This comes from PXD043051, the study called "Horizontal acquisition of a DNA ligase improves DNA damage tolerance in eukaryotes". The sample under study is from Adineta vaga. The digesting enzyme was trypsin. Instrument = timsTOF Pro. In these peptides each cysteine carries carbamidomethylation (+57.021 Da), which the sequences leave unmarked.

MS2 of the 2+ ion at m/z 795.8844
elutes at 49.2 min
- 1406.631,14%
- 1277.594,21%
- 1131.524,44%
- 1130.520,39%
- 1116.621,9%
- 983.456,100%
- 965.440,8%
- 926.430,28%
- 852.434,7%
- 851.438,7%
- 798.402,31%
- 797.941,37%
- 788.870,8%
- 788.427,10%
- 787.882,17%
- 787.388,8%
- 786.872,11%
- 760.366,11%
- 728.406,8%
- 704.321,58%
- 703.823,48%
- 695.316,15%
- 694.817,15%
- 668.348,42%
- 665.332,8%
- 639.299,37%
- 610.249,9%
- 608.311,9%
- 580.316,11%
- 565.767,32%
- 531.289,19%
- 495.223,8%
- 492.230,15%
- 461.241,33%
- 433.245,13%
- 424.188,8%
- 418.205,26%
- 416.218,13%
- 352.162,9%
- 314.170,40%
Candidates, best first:
1. AIEFFGEEHLNER: 50%
2. AIEFFGEEHINER: 50%
Neutral mass: 1589.754 Da
Assignments (first sequence): 314.170 -> b3, 418.205 -> y3, 424.188 -> EFF internal, 433.245 -> a4, 461.241 -> b4, 492.230 -> y8++, 531.289 -> y4, 565.767 -> y9++, 580.316 -> a5, 608.311 -> b5, 639.299 -> y10++, 665.332 -> b6, 668.348 -> y5, 694.817 -> y11-H2O++, 695.316 -> y11-NH3++, 703.823 -> y11++, 704.321 -> y11++ 13C, 760.366 -> y12++, 786.872 -> prec-H2O++, 926.430 -> y7, 965.440 -> y8-H2O, 983.456 -> y8, 1130.520 -> y9, 1131.524 -> y9 13C, 1277.594 -> y10, 1406.631 -> y11